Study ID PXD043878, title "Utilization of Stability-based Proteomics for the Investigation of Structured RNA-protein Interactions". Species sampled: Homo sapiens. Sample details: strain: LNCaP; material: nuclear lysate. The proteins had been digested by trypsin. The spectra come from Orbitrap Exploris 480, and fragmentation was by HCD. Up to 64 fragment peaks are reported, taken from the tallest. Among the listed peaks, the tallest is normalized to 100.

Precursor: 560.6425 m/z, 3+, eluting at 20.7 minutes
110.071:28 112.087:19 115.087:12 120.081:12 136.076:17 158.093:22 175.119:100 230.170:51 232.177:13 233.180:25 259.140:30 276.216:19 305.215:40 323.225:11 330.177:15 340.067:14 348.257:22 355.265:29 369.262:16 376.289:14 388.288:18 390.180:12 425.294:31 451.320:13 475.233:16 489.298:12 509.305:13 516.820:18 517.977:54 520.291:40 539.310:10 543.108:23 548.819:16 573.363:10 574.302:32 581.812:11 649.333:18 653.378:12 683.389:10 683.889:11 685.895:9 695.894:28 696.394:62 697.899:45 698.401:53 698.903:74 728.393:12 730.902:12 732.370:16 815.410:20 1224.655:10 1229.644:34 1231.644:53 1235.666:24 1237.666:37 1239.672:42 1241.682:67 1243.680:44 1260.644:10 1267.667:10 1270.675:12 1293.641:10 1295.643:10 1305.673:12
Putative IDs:
- [+304.2071]-K[+304.2071]M[+15.9949]M[+15.9949]EIMTR, probability 0.90
Modified residues: a TMTpro tag on the N-terminus, a TMTpro tag on K1, oxidation on M2 and oxidation on M3
Elemental formula: C58[13C]14H128N14[15N]4O20S3
Error: -0.5 ppm
Cleavages seen: 4 of 7
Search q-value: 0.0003
Protein: Small ribosomal subunit protein eS1 (RPS3A, P61247)
Species: Homo sapiens
Observed mass: 1678.906 Da
Ions assigned: 175.119 -> y1, 520.291 -> y4, 649.333 -> y5, 369.262 -> b1++, 158.093 -> y1-NH3, 259.140 -> y2-NH3, 390.180 -> y3-NH3, 732.370 -> y6-CH4SO, 539.310 -> parent-CH4SO+++, 112.087 -> immonium R-NH3, 305.215 -> whole tag